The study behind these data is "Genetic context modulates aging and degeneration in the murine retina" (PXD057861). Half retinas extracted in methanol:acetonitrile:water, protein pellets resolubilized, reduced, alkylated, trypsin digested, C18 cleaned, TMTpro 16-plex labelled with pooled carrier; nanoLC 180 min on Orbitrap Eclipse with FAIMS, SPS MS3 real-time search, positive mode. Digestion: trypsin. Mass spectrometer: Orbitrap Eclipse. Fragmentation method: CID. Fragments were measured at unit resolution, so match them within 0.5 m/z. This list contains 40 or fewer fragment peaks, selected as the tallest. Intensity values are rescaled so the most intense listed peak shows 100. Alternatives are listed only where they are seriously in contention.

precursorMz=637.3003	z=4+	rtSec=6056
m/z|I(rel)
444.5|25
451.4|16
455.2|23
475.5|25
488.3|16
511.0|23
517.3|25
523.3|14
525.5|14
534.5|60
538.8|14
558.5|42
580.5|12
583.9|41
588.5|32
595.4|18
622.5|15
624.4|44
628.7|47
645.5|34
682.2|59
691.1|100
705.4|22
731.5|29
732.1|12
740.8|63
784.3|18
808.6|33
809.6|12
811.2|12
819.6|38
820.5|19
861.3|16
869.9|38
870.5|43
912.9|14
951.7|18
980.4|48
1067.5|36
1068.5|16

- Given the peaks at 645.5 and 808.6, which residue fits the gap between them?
  Peak-to-peak difference 163.1; matches tyrosine (Y), residue mass 163.1.

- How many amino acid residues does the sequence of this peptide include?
  It contains 20 residues.

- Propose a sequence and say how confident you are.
  [TMTpro]-GILGYTEDQVVSC[Carbamidomethyl]DFNSNSH - high

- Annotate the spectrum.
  {"b2": 475.5, "y9^2+": 534.5, "y5": 558.5, "y10^2+": 583.9, "b3": 588.5, "b4": 645.5, "b10-H2O^2+": 682.2, "b10^2+": 691.1, "y6": 705.4, "b11-H2O^2+": 731.5, "b11^2+": 740.8, "b12^2+": 784.3, "b5": 808.6, "b5 13C": 809.6, "y14^2+": 819.6, "y15^2+": 869.9, "y16^2+": 951.7, "y8": 980.4, "y9": 1067.5, "y9 13C": 1068.5}

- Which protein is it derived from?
  Glyceraldehyde-3-phosphate dehydrogenase (Gapdh, P16858), residues 270 to 289; number of other genes with the same peptide: 4.

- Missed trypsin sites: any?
  None present.